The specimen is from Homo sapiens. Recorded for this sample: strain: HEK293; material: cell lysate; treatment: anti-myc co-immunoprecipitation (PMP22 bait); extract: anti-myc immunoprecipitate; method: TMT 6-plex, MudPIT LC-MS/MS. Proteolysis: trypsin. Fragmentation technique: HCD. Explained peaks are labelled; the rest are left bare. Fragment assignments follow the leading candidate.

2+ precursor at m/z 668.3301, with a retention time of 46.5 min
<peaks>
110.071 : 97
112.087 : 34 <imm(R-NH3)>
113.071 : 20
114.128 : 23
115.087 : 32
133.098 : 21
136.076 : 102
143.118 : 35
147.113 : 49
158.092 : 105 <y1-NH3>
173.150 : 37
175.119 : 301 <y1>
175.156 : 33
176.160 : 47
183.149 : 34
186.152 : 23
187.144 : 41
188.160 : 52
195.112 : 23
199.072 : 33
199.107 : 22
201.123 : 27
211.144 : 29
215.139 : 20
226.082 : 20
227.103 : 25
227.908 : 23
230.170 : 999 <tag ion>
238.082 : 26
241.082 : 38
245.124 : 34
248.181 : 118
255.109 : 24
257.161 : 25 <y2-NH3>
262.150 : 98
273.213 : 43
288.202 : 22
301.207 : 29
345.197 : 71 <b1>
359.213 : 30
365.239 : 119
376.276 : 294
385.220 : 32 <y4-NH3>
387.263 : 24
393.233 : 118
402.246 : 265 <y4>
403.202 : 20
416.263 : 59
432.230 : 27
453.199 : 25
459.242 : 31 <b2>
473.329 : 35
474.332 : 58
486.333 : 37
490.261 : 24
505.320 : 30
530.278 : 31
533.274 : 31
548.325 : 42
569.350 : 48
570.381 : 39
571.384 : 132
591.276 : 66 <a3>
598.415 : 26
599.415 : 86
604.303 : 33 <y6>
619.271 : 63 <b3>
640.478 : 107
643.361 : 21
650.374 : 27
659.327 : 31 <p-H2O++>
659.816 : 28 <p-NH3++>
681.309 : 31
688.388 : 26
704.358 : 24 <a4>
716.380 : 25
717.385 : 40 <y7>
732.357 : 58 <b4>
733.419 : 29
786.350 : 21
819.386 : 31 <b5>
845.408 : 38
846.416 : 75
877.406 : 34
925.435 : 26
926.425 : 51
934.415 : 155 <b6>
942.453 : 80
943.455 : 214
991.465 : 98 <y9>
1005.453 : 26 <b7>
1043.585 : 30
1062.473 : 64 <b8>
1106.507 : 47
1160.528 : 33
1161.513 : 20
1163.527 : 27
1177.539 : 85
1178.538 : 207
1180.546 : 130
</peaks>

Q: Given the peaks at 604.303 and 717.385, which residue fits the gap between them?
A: The spacing of 113.082 matches leucine or isoleucine (L/I), whose residue mass is 113.084.

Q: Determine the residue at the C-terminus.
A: R, arginine.

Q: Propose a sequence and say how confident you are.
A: (tmt)-DNC(cam)LSDAGVR [99%]

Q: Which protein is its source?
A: Leucine-rich repeat-containing protein 42 (LRRC42, Q9Y546), residues 210 to 219.

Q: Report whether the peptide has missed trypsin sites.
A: There are none.

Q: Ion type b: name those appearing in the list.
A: b1, b2, b3, b4, b5, b6, b7 and b8.

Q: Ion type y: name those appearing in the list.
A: y1, y4, y6, y7 and y9.